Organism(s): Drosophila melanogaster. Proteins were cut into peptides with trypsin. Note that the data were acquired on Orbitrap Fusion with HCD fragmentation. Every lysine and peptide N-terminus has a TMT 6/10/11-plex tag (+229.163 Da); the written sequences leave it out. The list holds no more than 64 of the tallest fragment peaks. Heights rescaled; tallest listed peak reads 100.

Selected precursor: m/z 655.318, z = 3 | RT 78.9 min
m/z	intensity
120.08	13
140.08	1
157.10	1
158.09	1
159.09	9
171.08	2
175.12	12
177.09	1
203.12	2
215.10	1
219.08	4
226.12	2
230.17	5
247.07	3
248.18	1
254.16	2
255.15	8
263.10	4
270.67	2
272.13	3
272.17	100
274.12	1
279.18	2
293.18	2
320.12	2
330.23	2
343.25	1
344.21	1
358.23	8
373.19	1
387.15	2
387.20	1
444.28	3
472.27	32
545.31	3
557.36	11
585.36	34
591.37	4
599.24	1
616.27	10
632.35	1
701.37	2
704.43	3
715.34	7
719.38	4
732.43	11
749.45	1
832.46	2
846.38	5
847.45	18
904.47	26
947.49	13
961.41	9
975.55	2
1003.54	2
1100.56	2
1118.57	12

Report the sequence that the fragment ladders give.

Taking the precursor at m/z 655.318 with its charge of 3+, we get a neutral mass of 1962.932 Da.

y-ion series, C-terminus onward, starting at 19.018 (water plus a proton):
y1 175.12: +156.10 = R
y2 272.17: +97.05 = P
y3 387.20: +115.03 = D
y5 616.27: +229.07 = a mass that would fit D + N
y6 715.34: +99.07 = V
y7 846.38: +131.04 = M
y8 961.41: +115.03 = D
Last y ion to whole peptide (MH+): 1002.53 = unidentified residues

b ladder, read from the N-terminal end, beginning with a proton (1.007):
b1 358.23: +357.22 = Q with the terminal +229.16
b2 472.27: +114.04 = N
b3 585.36: +113.09 = L/I
b4 732.43: +147.07 = F
b5 847.45: +115.02 = D
b6 904.47: +57.02 = G
b7 1003.54: +99.07 = V
b8 1118.57: +115.03 = D

What the steps support is QNLFDGVDMV<229.07>DPR; they leave the rest open. L is written for L/I.

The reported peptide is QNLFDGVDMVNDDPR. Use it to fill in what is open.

- ND: calculated 229.070, observed 229.07
Total: 1962.931 Da calculated, 1962.932 Da from the precursor.

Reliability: 0.99
Peak annotations: immonium F 120.08, internal-GV 157.10, y1-NH3 158.09, y1 175.12, internal-VD 215.10, internal-DM-CO 219.08, intact tag 230.17, internal-DM 247.07, y2-H2O 254.16, y2-NH3 255.15, internal-FD 263.10, internal-DGV 272.13, y2 272.17, internal-FDG 320.12, a1 330.23, b1 358.23, internal-DGVD 387.15, y3 387.20, a2 444.28, b2 472.27, a3 557.36, b3 585.36, y5-NH3 599.24, y5 616.27, a4 704.43, y6 715.34, b4 732.43, y7 846.38, b5 847.45, b6 904.47, y8 961.41, a7 975.55, b7 1003.54, b8-H2O 1100.56, b8 1118.57